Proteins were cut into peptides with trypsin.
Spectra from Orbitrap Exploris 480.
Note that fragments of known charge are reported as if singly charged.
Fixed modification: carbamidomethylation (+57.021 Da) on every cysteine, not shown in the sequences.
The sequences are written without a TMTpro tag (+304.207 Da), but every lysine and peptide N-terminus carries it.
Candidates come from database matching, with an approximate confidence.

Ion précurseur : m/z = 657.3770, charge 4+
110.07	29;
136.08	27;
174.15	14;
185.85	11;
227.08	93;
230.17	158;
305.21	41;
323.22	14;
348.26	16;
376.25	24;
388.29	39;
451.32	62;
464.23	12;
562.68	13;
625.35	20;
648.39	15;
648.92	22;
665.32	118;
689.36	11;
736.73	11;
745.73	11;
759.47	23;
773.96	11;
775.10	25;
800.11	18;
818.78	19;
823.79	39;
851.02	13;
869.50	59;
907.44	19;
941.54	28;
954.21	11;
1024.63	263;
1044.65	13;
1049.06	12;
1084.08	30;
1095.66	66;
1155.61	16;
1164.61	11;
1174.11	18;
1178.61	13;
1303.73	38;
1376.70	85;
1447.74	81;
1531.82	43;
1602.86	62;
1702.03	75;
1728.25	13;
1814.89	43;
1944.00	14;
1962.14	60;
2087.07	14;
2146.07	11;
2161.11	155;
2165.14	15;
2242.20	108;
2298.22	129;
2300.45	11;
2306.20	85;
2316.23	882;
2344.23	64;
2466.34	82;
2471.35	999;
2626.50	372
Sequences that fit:
  AKTDAPMMECKK: 90%
PTMs: only the fixed ones
Monoisotopic mass: 2625.4799 Da
Precursor mass error: -0.4 ppm
Intensity explained: 13%
Bond coverage: 5 of 11
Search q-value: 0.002
Precursor neutral mass: 2625.479 Da
Stretches of unproven order: K2-D4, P6-M7, M8-K11
Annotation: 305.21 is whole tag | 348.26 is a1 | 376.25 is b1 | 451.32 is y1 | 1024.63 is b4 | 1095.66 is b5 | 1303.73 is y5 | 1531.82 is y7 | 1602.86 is y8